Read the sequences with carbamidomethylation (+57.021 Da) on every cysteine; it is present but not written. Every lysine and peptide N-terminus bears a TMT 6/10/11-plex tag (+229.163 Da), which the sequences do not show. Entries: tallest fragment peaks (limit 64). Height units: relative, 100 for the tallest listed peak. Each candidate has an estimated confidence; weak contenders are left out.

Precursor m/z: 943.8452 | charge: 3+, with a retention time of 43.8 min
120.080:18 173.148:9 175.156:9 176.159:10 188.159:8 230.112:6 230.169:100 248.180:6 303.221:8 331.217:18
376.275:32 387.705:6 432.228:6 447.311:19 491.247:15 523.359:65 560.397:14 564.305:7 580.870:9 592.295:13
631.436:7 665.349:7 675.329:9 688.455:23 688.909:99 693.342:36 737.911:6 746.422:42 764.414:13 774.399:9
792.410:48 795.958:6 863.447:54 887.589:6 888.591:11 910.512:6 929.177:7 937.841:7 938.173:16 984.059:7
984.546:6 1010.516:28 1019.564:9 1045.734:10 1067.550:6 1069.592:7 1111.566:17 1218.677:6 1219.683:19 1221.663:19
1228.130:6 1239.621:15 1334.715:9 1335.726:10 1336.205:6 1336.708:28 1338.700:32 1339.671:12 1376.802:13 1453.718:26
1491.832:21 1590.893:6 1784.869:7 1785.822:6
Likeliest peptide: TCTTVAFTQVN[Deamidated]SEDKGALAK
Confidence: very strong
Could also be: n/a
Modifications: deamidation on N11
Monoisotopic mass: 2828.5198 Da
Precursor error: -2.1 ppm
Matched intensity: 78%
Bonds covered: 18 of 19
Observed mass: 2828.514 Da
Order not fixed by the main ion series: S12-E13
Fragment annotation: 120.080 imm. F; 230.112 int. TQ; 230.169 intact tag; 303.221 a1; 331.217 b1; 376.275 y1; 447.311 y2; 491.247 b2; 523.359 y6^2+; 560.397 y3; 564.305 a3; 580.870 y7^2+; 592.295 b3; 631.436 y4; 665.349 a4; 675.329 b4-H2O; 688.455 y5; 688.909 y9^2+; 693.342 b4; 737.911 y10-NH3^2+; 746.422 y10^2+; 764.414 a5; 774.399 b5-H2O; 792.410 b5; 795.958 y11^2+; 863.447 b6; 910.512 y13^2+; 937.841 precursor-H2O^3+; 938.173 precursor-NH3^3+; 1010.516 b7; 1019.564 y15^2+; 1111.566 b8; 1239.621 b9; 1338.700 b10; 1376.802 y9; 1453.718 b11; 1491.832 y10; 1590.893 y11

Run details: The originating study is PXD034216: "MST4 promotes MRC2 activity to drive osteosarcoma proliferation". The analysed material came from Homo sapiens. Sample conditions: strain: SaOS-2; material: osteosarcoma cells; tmt mix: MST4 overexpression and empty vector control, three replicates each. Digestion protease: trypsin. Instrument = Orbitrap Fusion; fragmentation = HCD.